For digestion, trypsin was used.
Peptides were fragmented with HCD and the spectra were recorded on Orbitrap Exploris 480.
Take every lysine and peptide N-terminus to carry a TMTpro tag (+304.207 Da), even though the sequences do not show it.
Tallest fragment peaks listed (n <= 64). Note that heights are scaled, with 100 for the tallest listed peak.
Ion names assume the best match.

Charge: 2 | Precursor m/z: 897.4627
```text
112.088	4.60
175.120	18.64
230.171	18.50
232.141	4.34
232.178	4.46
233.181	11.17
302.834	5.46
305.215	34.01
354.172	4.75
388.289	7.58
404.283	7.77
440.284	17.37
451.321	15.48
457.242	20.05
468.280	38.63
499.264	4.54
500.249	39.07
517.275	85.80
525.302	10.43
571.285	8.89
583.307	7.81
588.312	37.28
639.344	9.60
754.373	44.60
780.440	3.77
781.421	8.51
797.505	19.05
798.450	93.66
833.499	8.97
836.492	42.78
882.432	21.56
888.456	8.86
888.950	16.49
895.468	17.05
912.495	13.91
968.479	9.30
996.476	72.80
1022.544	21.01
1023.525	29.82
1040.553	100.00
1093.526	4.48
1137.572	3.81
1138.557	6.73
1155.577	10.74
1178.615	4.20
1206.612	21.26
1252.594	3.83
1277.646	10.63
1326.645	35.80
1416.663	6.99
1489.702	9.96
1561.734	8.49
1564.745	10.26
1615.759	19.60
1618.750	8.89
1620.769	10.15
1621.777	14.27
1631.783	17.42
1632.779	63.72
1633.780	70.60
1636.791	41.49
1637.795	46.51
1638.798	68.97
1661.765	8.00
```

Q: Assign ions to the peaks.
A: y1 +R at 175.12; y2 +G at 232.14; y5 +PST at 517.28; y6 +A at 588.31; y8 +PL at 798.45; y9 +N at 912.50; y10 +Q at 1040.55; y11 +D at 1155.58; y13 +GN at 1326.65; b1 +Y at 468.28; b2 +G at 525.30; b3 +N at 639.34; b4 +D at 754.37; b5 +Q at 882.43; b6 +N at 996.48; b7 +P at 1093.53; b8 +L at 1206.61; b9 +A at 1277.65; y5-H2O at 499.26; y5-NH3 at 500.25; y6-NH3 at 571.29; y8-H2O at 780.44; y8-NH3 at 781.42; y9-NH3 at 895.47; y10-H2O at 1022.54; y10-NH3 at 1023.53; y11-H2O at 1137.57; y11-NH3 at 1138.56; y12-NH3 at 1252.59; a1 at 440.28; a6 at 968.48; a8 at 1178.62; precursor-H2O^2+ at 888.46; precursor-NH3^2+ at 888.95; immonium R-NH3 at 112.09; intact tag at 305.22

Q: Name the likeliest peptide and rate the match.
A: YGNDQNPLAPSTGR - confident, 99%